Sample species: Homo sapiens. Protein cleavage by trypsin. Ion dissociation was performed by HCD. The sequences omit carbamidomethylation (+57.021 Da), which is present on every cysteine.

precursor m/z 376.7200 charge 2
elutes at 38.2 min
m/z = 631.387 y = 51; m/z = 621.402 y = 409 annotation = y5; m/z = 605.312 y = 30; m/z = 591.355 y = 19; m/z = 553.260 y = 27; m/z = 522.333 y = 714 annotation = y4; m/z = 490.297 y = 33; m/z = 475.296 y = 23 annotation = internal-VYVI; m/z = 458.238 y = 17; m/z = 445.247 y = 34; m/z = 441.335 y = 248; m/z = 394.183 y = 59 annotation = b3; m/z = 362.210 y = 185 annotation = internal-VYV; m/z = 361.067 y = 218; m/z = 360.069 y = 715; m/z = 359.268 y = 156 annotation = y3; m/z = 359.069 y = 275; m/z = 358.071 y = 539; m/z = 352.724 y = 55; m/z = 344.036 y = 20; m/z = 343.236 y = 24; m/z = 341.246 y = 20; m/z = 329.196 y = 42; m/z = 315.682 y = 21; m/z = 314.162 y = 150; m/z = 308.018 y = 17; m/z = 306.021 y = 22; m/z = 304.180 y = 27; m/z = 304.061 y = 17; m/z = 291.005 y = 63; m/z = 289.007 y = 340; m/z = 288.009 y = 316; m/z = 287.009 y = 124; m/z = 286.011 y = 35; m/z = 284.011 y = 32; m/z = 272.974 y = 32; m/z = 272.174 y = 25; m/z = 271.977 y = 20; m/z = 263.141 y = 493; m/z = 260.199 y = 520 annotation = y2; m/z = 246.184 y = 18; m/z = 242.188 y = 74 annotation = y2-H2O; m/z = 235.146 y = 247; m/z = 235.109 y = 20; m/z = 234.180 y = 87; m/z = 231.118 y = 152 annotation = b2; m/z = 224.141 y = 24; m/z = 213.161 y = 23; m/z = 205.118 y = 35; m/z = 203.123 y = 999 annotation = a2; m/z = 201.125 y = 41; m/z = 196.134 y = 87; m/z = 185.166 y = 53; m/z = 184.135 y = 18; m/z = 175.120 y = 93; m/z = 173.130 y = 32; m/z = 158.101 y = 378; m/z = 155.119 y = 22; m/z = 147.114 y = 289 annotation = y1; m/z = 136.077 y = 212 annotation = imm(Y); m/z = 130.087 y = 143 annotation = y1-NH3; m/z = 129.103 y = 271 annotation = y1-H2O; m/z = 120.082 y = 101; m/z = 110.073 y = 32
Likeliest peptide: MVYVIK (prob. 0.90)
Modifications: none
Formula: C36H61N7O8S
Calculated mass: 751.4302 Da
Precursor mass error: -6.4 ppm
Explained intensity: 44%
Bond coverage: 5 of 5
Organism: Homo sapiens
Measured neutral mass: 751.425 Da